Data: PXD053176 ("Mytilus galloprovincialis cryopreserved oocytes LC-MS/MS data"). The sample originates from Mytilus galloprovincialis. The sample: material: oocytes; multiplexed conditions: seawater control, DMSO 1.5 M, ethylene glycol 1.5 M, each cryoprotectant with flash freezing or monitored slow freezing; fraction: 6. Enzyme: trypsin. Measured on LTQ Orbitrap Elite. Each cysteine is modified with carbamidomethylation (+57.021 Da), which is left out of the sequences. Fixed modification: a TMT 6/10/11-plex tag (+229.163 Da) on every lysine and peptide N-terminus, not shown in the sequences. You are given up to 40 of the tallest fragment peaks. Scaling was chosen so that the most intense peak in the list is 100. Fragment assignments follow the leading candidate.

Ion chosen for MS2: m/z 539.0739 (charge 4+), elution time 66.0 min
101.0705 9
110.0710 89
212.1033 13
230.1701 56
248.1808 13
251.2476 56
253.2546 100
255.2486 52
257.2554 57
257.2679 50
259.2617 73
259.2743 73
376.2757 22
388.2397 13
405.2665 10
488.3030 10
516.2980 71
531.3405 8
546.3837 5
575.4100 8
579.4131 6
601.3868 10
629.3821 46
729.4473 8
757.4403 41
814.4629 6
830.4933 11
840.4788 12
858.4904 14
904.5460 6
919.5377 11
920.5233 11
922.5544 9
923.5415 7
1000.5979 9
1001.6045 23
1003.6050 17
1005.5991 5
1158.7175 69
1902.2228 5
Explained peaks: {"376.2757": "y1", "531.3405": "y5(2+)", "1158.7175": "y6", "388.2397": "b2", "516.2980": "b3", "629.3821": "b4", "757.4403": "b5", "858.4904": "b6", "840.4788": "b6-H2O", "488.3030": "a3", "601.3868": "a4", "729.4473": "a5", "830.4933": "a6", "101.0705": "immonium Q", "110.0710": "immonium H", "230.1701": "cleaved tag"}
First choice: GTQLQTHPNVDKK (0.99)
Formula: C86[13C]12H164N23[15N]3O27; Mass error: +4.3 ppm; Explained intensity: 44%; Cleavages seen: 8 of 12; From protein: Coatomer subunit delta (MGAL_10B042941, A0A8B6E248); Precursor neutral mass: 2152.266 Da; Order taken from the database: G1-T2, N9-K12